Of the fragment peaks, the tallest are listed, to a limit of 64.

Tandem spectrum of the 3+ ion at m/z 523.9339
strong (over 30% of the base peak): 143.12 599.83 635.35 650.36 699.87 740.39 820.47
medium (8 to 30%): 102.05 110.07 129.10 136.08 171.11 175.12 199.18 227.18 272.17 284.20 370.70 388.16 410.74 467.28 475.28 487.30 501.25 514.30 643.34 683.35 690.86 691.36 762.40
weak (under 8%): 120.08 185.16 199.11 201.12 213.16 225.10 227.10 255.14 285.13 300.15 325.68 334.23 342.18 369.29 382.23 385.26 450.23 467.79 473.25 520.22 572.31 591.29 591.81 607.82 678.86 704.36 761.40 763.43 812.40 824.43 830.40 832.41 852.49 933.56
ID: HSYLVTEPEELPR 99%
Calculated mass: 1568.7835 Da
Share of listed intensity explained: 28%
Cleavages seen: 9 of 12
From protein: Acetolactate synthase (Amuc_1650, B2UM25)
Observed mass: 1568.780 Da
Order not shown by the fragments: H1-S2, V5-E7
Fragment annotation:
m/z 102.05: immonium E
m/z 110.07: immonium H
m/z 136.08: immonium Y
m/z 175.12: y1
m/z 225.10: b2
m/z 255.14: y2-NH3
m/z 272.17: y2
m/z 342.18: b6-H2O^2
m/z 370.70: y6^2
m/z 385.26: y3
m/z 388.16: b3
m/z 473.25: a4
m/z 501.25: b4
m/z 514.30: y4
m/z 643.34: y5
m/z 683.35: b6-H2O
m/z 740.39: y6
m/z 812.40: b7-H2O
m/z 830.40: b7

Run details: Origin (species): Akkermansia muciniphila ATCC BAA-835. Sample details: strain: MucT (ATCC BAA-835); material: cells; medium: basal medium; treatment: vehicle control; time: 21 h. Digested with trypsin. Mass spectrometer: Orbitrap Exploris 480. Fragmentation method: HCD.